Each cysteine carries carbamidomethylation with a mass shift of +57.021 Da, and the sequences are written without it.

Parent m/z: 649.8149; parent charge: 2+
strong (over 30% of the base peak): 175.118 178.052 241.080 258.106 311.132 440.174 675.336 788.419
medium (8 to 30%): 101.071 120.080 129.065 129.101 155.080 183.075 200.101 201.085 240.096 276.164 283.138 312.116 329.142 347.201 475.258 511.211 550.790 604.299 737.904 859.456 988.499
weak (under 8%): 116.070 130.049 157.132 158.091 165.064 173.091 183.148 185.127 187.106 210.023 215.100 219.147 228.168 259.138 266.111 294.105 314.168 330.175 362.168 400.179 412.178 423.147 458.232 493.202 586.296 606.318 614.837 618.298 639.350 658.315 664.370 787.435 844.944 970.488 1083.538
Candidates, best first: {"[Gln->pyro-Glu]-QAQEAIAEQATR": "very high"}
Modifications: cyclisation to pyroglutamate on the N-terminus
Chemical formula: C53H87N17O21
Error: -8.5 ppm
Matched intensity: 75%
Bond coverage: 10 of 11
From protein: Small ribosomal subunit protein uS2 (rpsB, O31212)
Location: 75-86
Protein's organism: Streptomyces coelicolor
Observed mass: 1297.615 Da
Assigned peaks:
Imm-Q 101.071
a2 155.080
internal-AI-CO 157.132
y1-NH3 158.091
b2-H2O 165.064
internal-AT 173.091
y1 175.118
b2 183.075
internal-AI 185.127
internal-AQ 200.101
internal-EA 201.085
internal-QE-H2O 240.096
internal-QE 258.106
y2-NH3 259.138
y2 276.164
a3 283.138
b3-NH3 294.105
b3 311.132
internal-EAI 314.168
internal-AQE 329.142
y3-NH3 330.175
y3 347.201
internal-AQEA 400.179
a4 412.178
b4-NH3 423.147
b4 440.174
y4-NH3 458.232
y4 475.258
b5-H2O 493.202
b5 511.211
y5 604.299
y6-NH3 658.315
y6 675.336
y7 788.419
y8 859.456
y9-H2O 970.488
y9 988.499

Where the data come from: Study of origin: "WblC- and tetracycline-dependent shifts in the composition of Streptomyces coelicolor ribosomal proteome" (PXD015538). The sample under study is from Streptomyces coelicolor A3(2). Conditions of this sample: strain: A3(2); material: 70S ribosome fraction; genotype: wblC deletion mutant; treatment: tetracycline; dose: 0.25 µg/ml; time: 2 h. Digestion protease: trypsin. The peptide ions were fragmented by HCD; the mass spectrometer was Q Exactive.